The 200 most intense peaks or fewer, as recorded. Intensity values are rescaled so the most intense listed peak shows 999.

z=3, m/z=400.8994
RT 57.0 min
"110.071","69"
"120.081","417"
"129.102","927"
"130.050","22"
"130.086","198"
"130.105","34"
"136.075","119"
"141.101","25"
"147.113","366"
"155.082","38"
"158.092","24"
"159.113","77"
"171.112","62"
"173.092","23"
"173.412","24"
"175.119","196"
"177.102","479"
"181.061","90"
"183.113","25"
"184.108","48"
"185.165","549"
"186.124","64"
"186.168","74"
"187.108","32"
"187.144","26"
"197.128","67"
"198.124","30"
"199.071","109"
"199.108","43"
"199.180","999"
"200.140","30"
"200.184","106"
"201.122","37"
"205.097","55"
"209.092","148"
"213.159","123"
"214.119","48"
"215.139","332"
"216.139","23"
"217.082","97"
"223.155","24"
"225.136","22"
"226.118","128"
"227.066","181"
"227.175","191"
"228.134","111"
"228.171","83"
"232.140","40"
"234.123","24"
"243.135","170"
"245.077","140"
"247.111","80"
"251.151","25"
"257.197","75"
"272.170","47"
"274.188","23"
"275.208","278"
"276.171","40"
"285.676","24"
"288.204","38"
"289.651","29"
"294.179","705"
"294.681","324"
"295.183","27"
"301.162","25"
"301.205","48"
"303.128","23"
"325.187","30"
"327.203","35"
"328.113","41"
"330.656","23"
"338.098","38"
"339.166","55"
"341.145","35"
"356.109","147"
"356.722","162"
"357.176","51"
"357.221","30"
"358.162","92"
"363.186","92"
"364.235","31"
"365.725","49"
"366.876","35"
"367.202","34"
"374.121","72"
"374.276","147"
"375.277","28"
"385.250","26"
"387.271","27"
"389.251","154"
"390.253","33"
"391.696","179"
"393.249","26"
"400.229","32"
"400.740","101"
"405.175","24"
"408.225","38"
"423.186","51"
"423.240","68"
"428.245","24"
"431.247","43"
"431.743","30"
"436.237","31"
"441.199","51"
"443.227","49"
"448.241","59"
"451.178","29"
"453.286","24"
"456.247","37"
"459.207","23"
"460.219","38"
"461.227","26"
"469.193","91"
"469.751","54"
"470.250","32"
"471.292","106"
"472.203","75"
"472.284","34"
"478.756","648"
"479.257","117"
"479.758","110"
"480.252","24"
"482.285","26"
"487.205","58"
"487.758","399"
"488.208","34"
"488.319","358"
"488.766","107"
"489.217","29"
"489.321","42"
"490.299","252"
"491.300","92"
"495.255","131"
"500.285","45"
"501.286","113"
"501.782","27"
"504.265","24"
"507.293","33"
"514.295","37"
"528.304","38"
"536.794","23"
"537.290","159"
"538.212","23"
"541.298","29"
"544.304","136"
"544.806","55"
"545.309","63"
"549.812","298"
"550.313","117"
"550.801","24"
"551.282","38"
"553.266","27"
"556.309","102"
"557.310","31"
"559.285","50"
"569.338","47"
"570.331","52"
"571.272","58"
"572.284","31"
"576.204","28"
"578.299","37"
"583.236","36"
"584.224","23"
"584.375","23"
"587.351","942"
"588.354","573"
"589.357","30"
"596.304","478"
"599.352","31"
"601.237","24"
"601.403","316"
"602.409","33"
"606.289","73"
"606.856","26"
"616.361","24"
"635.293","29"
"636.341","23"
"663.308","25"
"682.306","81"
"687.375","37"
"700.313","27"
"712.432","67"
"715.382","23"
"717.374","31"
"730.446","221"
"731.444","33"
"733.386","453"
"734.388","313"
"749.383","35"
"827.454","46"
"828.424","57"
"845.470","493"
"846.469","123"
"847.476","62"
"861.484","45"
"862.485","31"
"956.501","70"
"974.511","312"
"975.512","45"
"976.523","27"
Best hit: IIEDELNVKK
Est. probability: 99%
Modified residues: none
Calculated mass: 1199.6762 Da
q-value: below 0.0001
Protein: Isoleucine--tRNA ligase (ileS, A0ABV1DBI2)
Position in protein: 848-857
Protein's organism: Enterocloster hominis
Measured neutral mass: 1199.676 Da
Stretches of unproven order: none
Peaks accounted for: a2 (199.18) | y1-H2O (129.10) | y8-H2O++ (478.76) | y7 (845.47) | y8++ (487.76) | y1 (147.11) | y4 (488.32) | y5 (601.40) | y8 (974.51) | y2 (275.21) | y6 (730.45) | y1-NH3 (130.09) | b2 (227.18) | y6-H2O++ (356.72) | y3 (374.28) | int. EDE-H2O (356.11) | y9++ (544.30) | y7 iso1 (846.47) | y8-H2O++ iso1 (479.26) | y8-H2O++ iso2 (479.76) | y4-NH3 (471.29) | a2 iso1 (200.18) | int. IED (358.16) | y2-H2O (257.20) | int. DELN (472.20) | int. EDE (374.12) | y8-H2O (956.50) | y7++ (423.24) | y6-H2O (712.43) | y9++ iso2 (545.31) | y7 iso2 (847.48) | int. IEDE (487.21) | int. ELN-H2O (339.17) | y9++ iso1 (544.81) | int. ELN (357.18) | y6++ (365.73) | y5++ (301.21) | y7-H2O (827.45) | y8 iso1 (975.51) | y4 iso1 (489.32) | int. ELNV (456.25) | int. LNV (327.20) | int. IEDE iso1 (488.21) | y1-H2O iso1 (130.11) | y6 iso1 (731.44) | y5 iso1 (602.41) | y6-H2O++ iso1 (357.22) | y3 iso1 (375.28) | y8 iso2 (976.52) | y5-NH3 (584.38)

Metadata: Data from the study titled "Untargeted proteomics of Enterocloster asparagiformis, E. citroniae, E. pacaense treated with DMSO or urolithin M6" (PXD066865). Recorded for this sample: material: cell lysate; treatment: vehicle (DMSO); time: 4 h. For digestion, trypsin was used. The peptides were measured on Orbitrap Fusion.